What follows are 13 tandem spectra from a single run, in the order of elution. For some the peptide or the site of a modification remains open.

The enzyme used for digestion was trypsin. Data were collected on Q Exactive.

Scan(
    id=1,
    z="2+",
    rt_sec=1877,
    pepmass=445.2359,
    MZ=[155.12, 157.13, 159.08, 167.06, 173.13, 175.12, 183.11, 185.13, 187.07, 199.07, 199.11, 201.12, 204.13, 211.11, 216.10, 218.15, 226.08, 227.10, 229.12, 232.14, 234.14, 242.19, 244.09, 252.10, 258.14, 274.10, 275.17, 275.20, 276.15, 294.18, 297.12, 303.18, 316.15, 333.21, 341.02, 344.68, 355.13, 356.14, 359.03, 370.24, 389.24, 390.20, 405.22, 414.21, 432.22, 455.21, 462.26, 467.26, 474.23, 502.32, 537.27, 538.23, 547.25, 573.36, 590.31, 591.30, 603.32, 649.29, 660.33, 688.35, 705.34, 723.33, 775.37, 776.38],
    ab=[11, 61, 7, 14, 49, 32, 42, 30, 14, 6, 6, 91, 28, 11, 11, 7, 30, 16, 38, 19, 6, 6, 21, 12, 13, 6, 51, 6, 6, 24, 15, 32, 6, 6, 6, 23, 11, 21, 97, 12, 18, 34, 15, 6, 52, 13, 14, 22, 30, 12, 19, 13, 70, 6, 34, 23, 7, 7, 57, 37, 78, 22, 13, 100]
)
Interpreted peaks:
- y2 +SK, 234.14
- y3 +V, 333.21
- y4 +E, 462.26
- y5 +E, 591.30
- y6 +P, 688.35
- y6²⁺, 344.68
- b2 +LS, 201.12
- b2-H2O, 183.11
- a2, 173.13
Peptide call: LSPEEVSK as its M+1 isotope [80%]; LSPEDLSK as its M+1 isotope [10%]; LNAEEVSK [5%]
The fragments do not clearly separate these candidates.

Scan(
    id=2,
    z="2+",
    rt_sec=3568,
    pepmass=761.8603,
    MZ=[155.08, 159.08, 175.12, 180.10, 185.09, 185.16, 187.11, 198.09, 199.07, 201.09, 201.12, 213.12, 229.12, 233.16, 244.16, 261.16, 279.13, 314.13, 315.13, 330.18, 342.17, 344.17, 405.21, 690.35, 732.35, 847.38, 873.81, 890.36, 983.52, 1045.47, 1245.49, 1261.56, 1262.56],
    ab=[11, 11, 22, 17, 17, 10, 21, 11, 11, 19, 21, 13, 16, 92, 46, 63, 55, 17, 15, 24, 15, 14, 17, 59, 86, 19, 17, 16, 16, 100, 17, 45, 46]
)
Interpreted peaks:
- y1 +R, 175.12
- y3 +TE, 405.21
- y6 +PTE, 732.35
- y7 +D, 847.38
- y9 +PT, 1045.47
- y11 +SE, 1261.56
- b2 +IF, 261.16
- b3-H2O, 330.18
- a2, 233.16
- int SEP, 314.13
- y11 isotope, 1262.56
Peptide call: IFSEPTDPTETER as its M+1 isotope [99%]
Formula: C65H100N16O26 | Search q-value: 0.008 | Order not shown by the fragments: I1-F2, S3-E4, P5-T6, P8-E10, T11-E12

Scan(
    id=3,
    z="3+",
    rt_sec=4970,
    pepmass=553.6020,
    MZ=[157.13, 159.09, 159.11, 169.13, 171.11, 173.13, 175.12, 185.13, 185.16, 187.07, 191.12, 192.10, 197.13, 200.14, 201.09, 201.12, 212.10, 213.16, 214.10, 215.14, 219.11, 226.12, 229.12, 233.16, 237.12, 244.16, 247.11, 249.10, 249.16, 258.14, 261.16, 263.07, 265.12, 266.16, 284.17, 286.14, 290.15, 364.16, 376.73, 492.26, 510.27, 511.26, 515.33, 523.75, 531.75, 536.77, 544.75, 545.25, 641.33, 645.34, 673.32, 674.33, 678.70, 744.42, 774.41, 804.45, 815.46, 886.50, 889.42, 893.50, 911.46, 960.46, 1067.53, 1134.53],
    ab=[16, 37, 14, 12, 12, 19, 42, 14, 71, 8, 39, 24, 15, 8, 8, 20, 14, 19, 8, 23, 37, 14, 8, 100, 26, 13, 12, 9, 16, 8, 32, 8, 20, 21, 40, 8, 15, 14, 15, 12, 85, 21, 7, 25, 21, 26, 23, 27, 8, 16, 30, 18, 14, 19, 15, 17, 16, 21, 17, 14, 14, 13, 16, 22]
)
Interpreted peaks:
- y2 +HK, 284.17
- y4 +PE, 510.27
- y5 +Y, 673.32
- y7 +CI, 889.42
- y8 +A, 960.46
- y10 +SS, 1134.53
- b2 +FL, 261.16
- y2-H2O, 266.16
- y4-H2O, 492.26
- a2, 233.16
- int PEH, 364.16
Peptide call: FLYTSSACIYPEHK [99%]
Formula: C77H111N17O22S | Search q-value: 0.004 | Order not shown by the fragments: F1-L2, Y3-T4, C8-I9, P11-E12, H13-K14

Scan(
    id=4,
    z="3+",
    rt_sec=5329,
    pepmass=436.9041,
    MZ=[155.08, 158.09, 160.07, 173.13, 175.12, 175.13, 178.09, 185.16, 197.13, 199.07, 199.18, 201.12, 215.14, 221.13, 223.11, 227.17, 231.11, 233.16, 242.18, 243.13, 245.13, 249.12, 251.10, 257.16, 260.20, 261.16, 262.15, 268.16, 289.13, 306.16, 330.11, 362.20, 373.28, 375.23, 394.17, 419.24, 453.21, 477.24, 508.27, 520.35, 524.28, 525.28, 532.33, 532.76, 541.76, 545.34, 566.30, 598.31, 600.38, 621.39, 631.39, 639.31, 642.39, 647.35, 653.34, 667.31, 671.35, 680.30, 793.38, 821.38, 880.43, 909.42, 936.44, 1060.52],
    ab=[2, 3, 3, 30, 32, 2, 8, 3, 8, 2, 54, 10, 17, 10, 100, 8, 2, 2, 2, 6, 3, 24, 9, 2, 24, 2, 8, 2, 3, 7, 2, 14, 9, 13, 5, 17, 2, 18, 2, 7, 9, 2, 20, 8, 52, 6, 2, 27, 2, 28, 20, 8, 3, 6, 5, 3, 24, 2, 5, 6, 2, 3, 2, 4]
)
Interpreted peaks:
- y1 +R, 175.12
- y2 +S, 262.15
- y3 +I, 375.23
- y5 +GI, 545.34
- y6 +P, 642.39
- y10²⁺, 541.76
- y11²⁺ +I, 598.31
- b2 +LI, 227.17
- b6, 667.31
- b8 +PG, 821.38
- y1-NH3, 158.09
- y2-NH3, 245.13
- y10-H2O²⁺, 532.76
- a2, 199.18
- a6, 639.31
- a8, 793.38
- int PGI, 268.16
Peptide call: LIESMAPGIISR plus a sodium ion in place of a proton (+21.982 Da), site not determined [90%]

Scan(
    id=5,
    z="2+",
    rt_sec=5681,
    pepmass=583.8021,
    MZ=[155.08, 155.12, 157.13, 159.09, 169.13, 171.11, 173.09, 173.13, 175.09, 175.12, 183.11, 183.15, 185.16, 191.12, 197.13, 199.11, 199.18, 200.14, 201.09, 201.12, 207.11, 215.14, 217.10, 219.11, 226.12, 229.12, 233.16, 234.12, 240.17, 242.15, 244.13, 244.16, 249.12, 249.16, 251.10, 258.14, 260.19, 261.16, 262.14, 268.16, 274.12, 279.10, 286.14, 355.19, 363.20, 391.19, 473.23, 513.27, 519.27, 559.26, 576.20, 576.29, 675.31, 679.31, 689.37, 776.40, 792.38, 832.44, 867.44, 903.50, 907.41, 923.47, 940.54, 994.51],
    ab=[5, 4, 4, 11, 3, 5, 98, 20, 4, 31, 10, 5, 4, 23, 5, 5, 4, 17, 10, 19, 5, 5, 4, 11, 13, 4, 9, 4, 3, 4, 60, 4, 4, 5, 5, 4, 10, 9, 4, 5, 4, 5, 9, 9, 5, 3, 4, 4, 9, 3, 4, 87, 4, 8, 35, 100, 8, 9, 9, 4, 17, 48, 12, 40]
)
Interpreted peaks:
- y1 +R, 175.12
- y4 +CLQ, 519.27
- y5 +G, 576.29
- y6 +I, 689.37
- y7 +S, 776.40
- y8 +F, 923.47
- y9 +A, 994.51
- b2 +TA, 173.09
- b3 +A, 244.13
- b4 +F, 391.19
- y5-NH3, 559.26
- b2-H2O, 155.08
- b3-H2O, 226.12
- a4, 363.20
- int IG, 171.11
- int SI-CO, 173.13
- int SI-H2O, 183.11
- int AF-CO, 191.12
- int SI, 201.12
- int AF, 219.11
- int LQ, 242.15
- int SIG, 258.14
- int IGC, 274.12
Peptide call: TAAFSIGCLQR [99%]
Formula: C50H83N15O15S | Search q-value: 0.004 | Order not shown by the fragments: T1-A2, C8-Q10

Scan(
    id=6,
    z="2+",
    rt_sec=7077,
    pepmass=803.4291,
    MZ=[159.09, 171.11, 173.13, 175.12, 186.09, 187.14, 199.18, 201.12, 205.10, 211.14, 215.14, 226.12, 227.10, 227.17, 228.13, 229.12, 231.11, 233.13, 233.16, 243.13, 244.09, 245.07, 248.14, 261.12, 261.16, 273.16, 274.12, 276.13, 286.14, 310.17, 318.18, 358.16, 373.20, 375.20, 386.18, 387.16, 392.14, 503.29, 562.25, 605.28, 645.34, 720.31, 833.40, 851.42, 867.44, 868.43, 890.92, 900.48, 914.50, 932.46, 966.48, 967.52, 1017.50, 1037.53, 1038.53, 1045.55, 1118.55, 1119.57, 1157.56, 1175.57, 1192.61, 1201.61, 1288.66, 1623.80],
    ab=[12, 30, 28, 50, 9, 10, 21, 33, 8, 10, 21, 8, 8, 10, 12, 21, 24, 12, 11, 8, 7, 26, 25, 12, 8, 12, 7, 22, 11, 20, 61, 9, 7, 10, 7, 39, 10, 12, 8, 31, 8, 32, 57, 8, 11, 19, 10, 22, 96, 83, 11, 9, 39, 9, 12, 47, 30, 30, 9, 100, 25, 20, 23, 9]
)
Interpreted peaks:
- y1 +R, 175.12
- y5, 503.29
- y9, 914.50
- y10 +C, 1017.50
- y11 +T, 1118.55
- y12 +G, 1175.57
- y13 +L, 1288.66
- b2 +LG, 171.11
- b3 +F, 318.18
- y12-H2O, 1157.56
- int GFLG, 375.20
Peptide call: LGFLGTCPSNLGTGLR [99%]
Formula: C70H116N20O21S | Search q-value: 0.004 | Order not shown by the fragments: L1-G2, P8-L11, G12-L15

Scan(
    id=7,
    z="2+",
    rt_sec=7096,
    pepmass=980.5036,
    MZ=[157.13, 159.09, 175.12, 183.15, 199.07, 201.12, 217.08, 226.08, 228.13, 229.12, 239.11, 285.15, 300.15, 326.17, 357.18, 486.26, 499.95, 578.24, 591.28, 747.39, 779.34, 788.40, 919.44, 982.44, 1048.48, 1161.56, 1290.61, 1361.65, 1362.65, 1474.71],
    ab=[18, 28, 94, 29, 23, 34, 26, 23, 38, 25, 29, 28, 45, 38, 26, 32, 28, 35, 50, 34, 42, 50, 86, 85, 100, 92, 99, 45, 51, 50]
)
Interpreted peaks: -
Peptide call: no peptide assigned

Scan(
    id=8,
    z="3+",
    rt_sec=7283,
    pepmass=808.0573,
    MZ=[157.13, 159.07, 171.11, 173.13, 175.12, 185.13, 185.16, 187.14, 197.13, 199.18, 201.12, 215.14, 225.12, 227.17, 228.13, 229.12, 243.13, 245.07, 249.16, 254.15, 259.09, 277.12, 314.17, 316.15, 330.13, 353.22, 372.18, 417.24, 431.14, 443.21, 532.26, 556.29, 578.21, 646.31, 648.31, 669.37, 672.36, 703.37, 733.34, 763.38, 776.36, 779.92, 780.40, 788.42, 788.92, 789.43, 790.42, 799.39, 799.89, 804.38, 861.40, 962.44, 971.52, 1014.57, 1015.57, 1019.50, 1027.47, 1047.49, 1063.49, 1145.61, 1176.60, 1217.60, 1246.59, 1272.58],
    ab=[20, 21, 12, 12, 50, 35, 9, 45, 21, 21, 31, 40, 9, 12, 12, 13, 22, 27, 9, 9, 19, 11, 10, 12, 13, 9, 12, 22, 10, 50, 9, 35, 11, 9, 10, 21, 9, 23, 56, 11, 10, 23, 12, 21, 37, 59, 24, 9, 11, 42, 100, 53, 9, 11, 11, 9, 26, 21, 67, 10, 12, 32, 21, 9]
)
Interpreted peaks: -
Peptide call: unknown

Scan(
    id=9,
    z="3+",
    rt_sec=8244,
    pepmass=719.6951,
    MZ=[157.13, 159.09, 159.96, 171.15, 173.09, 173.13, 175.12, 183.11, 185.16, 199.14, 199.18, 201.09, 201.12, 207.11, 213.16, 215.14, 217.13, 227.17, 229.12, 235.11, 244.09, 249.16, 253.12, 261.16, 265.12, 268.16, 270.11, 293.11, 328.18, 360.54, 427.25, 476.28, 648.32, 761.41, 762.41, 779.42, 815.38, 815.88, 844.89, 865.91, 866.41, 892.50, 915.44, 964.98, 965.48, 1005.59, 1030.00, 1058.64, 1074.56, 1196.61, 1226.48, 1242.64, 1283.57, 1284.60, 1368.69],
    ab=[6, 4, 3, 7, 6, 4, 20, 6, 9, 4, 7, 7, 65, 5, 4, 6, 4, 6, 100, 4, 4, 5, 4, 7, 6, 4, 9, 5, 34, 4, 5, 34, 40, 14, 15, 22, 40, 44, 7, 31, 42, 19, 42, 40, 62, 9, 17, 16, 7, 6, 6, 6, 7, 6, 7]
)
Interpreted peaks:
- y1 +R, 175.12
- y4 +LTS, 476.28
- y6 +GD, 648.32
- y7 +I, 761.41
- y15²⁺, 815.38
- y16²⁺ +T, 865.91
- y17²⁺ +V, 915.44
- y18²⁺ +V, 964.98
- b2 +VE, 229.12
- b3 +V, 328.18
- b4 +V, 427.25
- b12, 1283.57
- a2, 201.12
- int VV-CO, 171.15
- int VV, 199.14
- int II-CO, 199.18
- int LT, 215.14
- int II, 227.17
- int YT, 265.12
- int EY, 293.11
- y15²⁺ isotope, 815.88
- y16²⁺ isotope, 866.41
- y18²⁺ isotope, 965.48
Peptide call: VEVVTPEEYTGGIIGDLTSR plus a sodium ion in place of a proton (+21.982 Da), site not determined [40%]

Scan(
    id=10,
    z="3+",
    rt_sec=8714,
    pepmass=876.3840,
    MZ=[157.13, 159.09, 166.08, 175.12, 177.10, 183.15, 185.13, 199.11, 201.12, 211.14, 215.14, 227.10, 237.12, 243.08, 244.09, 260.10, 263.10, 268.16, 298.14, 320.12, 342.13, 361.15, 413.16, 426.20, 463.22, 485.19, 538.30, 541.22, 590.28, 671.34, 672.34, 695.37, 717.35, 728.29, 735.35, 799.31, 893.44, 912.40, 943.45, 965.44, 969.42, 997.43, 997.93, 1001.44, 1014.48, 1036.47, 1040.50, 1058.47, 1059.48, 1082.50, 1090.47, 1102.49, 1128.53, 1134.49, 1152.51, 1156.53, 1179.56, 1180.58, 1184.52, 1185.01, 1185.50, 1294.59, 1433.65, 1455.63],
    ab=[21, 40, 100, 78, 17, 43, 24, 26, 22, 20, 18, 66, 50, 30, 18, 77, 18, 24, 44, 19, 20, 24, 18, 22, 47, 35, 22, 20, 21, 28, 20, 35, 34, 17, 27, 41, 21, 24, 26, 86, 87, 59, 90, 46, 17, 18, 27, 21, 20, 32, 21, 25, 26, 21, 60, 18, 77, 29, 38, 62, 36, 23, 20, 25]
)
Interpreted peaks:
- y1 +R, 175.12
- y7, 893.44
- y8 +F, 1040.50
- y16²⁺, 997.43
- y17²⁺ +W, 1090.47
- y19²⁺ +TS, 1184.52
- b2 +MQ, 260.10
- b3 +T, 361.15
- y16-CH4SO²⁺, 965.44
- y17-CH4SO²⁺, 1058.47
- y19-CH4SO²⁺, 1152.51
- b2-NH3, 243.08
- immonium W, 159.09
- y16²⁺ isotope, 997.93
- y19²⁺ isotope, 1185.01
Peptide call: MQTSWPASDIWM(ox)DFAQQYIDR with a sodium ion in place of a proton (+21.982 Da); the site is not settled [40%]

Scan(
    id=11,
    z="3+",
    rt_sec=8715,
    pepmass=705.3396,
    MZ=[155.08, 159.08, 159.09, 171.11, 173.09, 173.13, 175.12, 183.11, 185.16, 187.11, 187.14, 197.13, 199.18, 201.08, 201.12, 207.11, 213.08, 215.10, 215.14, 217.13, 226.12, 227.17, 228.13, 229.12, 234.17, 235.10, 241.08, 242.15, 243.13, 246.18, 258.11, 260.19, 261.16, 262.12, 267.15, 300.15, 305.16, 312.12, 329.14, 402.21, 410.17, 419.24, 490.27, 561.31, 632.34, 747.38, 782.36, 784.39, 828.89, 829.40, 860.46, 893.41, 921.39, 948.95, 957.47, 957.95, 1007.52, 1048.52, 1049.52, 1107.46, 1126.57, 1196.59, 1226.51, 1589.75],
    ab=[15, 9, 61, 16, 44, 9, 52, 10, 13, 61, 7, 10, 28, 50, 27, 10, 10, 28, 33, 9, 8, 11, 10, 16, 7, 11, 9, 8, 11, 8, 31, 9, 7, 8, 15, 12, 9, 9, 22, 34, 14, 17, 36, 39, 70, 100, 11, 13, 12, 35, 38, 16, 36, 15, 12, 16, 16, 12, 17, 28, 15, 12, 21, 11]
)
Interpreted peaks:
- y1 +R, 175.12
- y3 +PF, 419.24
- y4 +A, 490.27
- y5 +A, 561.31
- y6 +A, 632.34
- y7 +D, 747.38
- y8 +I, 860.46
- y9 +F, 1007.52
- y15²⁺, 893.41
- b2 +AE, 201.08
- b3 +Q, 329.14
- b8, 921.39
- b9 +W, 1107.46
- y2-NH3, 305.16
- y3-NH3, 402.21
- y16-NH3²⁺, 948.95
- b3-NH3, 312.12
- a2, 173.09
- int ID-CO, 201.12
- int EL-CO, 215.14
- int ID, 229.12
- int LQ, 242.15
- int EL, 243.13
- int EQ, 258.11
- int FI, 261.16
- int IDA, 300.15
- immonium W, 159.09
Peptide call: AEQEAELQWFIDAAAPFR, carrying a sodium ion in place of a proton (+21.982 Da) at an undetermined site [90%]

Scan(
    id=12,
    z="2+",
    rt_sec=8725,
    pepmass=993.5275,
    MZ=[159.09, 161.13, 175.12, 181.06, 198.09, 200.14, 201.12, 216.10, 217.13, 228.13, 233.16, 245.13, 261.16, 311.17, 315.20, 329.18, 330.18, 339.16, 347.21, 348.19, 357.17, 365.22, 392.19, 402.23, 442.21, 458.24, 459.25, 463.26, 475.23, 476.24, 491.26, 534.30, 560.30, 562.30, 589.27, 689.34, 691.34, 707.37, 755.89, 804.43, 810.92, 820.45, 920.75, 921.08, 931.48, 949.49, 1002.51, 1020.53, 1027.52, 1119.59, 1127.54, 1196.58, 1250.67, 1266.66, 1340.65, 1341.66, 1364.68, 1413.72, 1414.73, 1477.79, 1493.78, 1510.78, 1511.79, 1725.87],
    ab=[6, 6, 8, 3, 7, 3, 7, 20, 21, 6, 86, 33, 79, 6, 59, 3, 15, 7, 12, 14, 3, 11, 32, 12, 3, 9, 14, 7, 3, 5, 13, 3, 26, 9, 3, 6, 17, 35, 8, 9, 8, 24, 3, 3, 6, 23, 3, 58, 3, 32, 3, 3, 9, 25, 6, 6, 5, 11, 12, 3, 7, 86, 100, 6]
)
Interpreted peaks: -
Peptide call: no reliable match

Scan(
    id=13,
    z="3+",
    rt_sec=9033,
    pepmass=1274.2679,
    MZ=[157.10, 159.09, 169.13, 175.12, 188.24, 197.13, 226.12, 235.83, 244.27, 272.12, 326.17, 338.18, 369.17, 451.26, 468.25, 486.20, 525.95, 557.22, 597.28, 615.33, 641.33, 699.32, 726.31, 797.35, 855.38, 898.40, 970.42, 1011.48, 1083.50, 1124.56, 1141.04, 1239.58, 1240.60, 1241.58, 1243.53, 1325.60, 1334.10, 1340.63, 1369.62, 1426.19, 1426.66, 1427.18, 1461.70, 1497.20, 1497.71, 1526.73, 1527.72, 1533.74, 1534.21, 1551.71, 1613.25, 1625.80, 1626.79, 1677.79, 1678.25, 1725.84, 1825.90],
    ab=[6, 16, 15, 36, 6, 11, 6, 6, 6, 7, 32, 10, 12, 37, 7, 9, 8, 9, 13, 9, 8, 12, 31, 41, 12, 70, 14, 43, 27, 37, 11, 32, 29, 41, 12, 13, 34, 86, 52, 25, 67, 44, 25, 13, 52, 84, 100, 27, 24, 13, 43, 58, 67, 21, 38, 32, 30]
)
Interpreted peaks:
- y1 +R, 175.12
- y2 +Y, 338.18
- y3 +L, 451.26
- y5 +C(cam)D, 726.31
- y6 +A, 797.35
- y7 +T, 898.40
- y8 +L, 1011.48
- y9 +L, 1124.56
- y10 +D, 1239.58
- y11 +T, 1340.63
- y12 +W, 1526.73
- y13 +V, 1625.80
- y15 +TV, 1825.90
- y23²⁺, 1334.10
- y24²⁺ +A, 1369.62
- y25²⁺ +I, 1426.19
- y26²⁺ +A, 1461.70
- y27²⁺ +A, 1497.20
- b2 +GV, 157.10
- b3 +D, 272.12
- b4 +P, 369.17
- b5 +V, 468.25
- b6 +E, 597.28
- b10, 970.42
- b11 +I, 1083.50
- y23-NH3²⁺, 1325.60
- int PV-CO, 169.13
- int PV, 197.13
- int PVE, 326.17
- int PVEC(cam), 486.20
- immonium W, 159.09
- y12 isotope, 1527.72
- y13 isotope, 1626.79
Peptide call: GVDPVEC(cam)AAAIAGESSTATWTVVWTDLLTAC(cam)DLYR + a sodium ion in place of a proton (+21.982 Da) (site open) [90%]